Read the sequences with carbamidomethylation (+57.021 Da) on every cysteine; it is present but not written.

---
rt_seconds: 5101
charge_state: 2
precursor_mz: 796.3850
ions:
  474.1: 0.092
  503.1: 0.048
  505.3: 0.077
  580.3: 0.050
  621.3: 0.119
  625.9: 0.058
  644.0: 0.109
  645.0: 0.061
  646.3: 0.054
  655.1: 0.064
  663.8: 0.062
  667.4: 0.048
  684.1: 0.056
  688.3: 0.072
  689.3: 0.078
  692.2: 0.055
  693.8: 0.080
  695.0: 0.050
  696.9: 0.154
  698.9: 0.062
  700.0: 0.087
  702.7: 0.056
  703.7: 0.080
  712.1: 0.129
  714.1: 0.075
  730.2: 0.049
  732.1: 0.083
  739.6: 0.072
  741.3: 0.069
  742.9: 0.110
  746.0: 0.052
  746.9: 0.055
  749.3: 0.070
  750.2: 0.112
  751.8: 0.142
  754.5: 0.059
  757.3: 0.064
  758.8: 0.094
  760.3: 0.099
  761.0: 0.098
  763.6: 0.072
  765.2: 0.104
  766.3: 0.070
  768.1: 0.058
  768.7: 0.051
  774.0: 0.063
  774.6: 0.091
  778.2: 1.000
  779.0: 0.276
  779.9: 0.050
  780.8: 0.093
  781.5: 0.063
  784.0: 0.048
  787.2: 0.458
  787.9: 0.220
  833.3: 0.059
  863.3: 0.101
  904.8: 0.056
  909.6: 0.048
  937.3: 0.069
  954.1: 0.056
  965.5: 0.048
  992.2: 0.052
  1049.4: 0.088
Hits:
#1 QALDDGELEFLEGR	0.99
Chemical formula: C68H106N18O26
Precursor error: +1.8 ppm
Intensity explained: 20%
Bonds covered: 6 of 13
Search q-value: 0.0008
Protein: Ubiquinone biosynthesis accessory factor UbiT (ubiT, P64601)
Residues: 43-56
Order taken from the database: Q1-A2, L3-D5, G6-E7, L11-R14
Fragment matches:
- 474.1: y4
- 621.3: y5
- 750.2: y6
- 863.3: y7
- 1049.4: y9
- 696.9: y12(2+)
- 712.1: b7-NH3
- 787.2: p-H2O(2+)

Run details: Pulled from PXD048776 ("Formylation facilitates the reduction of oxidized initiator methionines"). The specimen is from Escherichia coli. Sample details: method: C18 nanoLC, Orbitrap Fusion Lumos, positive mode, DDA CID. The protease used was trypsin. Dissociation method: CID. Low-resolution MS/MS; allow 0.5 m/z on fragment masses.